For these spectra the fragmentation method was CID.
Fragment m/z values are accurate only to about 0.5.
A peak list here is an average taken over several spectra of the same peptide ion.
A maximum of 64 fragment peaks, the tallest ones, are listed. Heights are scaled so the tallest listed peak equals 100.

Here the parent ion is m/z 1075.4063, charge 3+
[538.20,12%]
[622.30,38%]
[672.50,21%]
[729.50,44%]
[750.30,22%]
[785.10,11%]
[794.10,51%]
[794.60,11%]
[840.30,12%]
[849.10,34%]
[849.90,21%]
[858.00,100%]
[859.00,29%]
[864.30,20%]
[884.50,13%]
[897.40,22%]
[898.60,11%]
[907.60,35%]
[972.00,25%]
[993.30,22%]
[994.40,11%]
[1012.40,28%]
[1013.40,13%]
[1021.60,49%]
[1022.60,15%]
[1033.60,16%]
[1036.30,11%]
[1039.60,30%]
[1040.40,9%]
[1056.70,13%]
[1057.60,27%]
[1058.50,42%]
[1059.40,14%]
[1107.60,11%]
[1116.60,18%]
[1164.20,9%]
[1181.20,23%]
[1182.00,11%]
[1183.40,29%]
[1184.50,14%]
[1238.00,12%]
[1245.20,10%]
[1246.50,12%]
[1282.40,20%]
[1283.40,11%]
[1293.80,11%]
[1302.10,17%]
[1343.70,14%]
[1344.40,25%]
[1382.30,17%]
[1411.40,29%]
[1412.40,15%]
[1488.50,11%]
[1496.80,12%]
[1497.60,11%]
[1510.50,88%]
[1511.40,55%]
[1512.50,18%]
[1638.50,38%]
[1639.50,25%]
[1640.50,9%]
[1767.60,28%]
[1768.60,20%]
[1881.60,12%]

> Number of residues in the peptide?
26 residues.

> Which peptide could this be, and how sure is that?
#1 Q(-17.03)HC(+57.02)EPTQEC(+57.02)EEVQENC(+57.02)GNDFQC(+57.02)ETGR | firm

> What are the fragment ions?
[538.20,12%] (b4)
[622.30,38%] (y5)
[672.50,21%] (y11^2)
[729.50,44%] (y12^2)
[750.30,22%] (y6)
[785.10,11%] (unassigned)
[794.10,51%] (y13^2)
[794.60,11%] (unassigned)
[840.30,12%] (unassigned)
[849.10,34%] (unassigned)
[849.90,21%] (unassigned)
[858.00,100%] (y14^2)
[859.00,29%] (unassigned)
[864.30,20%] (b7)
[884.50,13%] (b14^2)
[897.40,22%] (y7)
[898.60,11%] (y7 M+1)
[907.60,35%] (y15^2)
[972.00,25%] (y16^2)
[993.30,22%] (b8)
[994.40,11%] (unassigned)
[1012.40,28%] (y8)
[1013.40,13%] (y8 M+1)
[1021.60,49%] (b16^2)
[1022.60,15%] (unassigned)
[1033.60,16%] (unassigned)
[1036.30,11%] (y17^2)
[1039.60,30%] (unassigned)
[1040.40,9%] (unassigned)
[1056.70,13%] (unassigned)
[1057.60,27%] (unassigned)
[1058.50,42%] (unassigned)
[1059.40,14%] (unassigned)
[1107.60,11%] (unassigned)
[1116.60,18%] (y18^2)
[1164.20,9%] (unassigned)
[1181.20,23%] (y19^2)
[1182.00,11%] (unassigned)
[1183.40,29%] (y10)
[1184.50,14%] (y10 M+1)
[1238.00,12%] (b20^2)
[1245.20,10%] (y20^2)
[1246.50,12%] (unassigned)
[1282.40,20%] (b10)
[1283.40,11%] (b10 M+1)
[1293.80,11%] (unassigned)
[1302.10,17%] (b21^2)
[1343.70,14%] (unassigned)
[1344.40,25%] (y22^2)
[1382.30,17%] (b22^2)
[1411.40,29%] (b11)
[1412.40,15%] (b11 M+1)
[1488.50,11%] (unassigned)
[1496.80,12%] (unassigned)
[1497.60,11%] (unassigned)
[1510.50,88%] (b12)
[1511.40,55%] (b12 M+1)
[1512.50,18%] (unassigned)
[1638.50,38%] (b13)
[1639.50,25%] (b13 M+1)
[1640.50,9%] (unassigned)
[1767.60,28%] (b14)
[1768.60,20%] (b14 M+1)
[1881.60,12%] (b15)

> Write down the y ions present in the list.
y5, y6, y7, y8, y10, y11, y12, y13, y14, y15, y16, y17, y18, y19, y20 and y22.

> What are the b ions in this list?
b4, b7, b8, b10, b11, b12, b13, b14, b15, b16, b20, b21 and b22.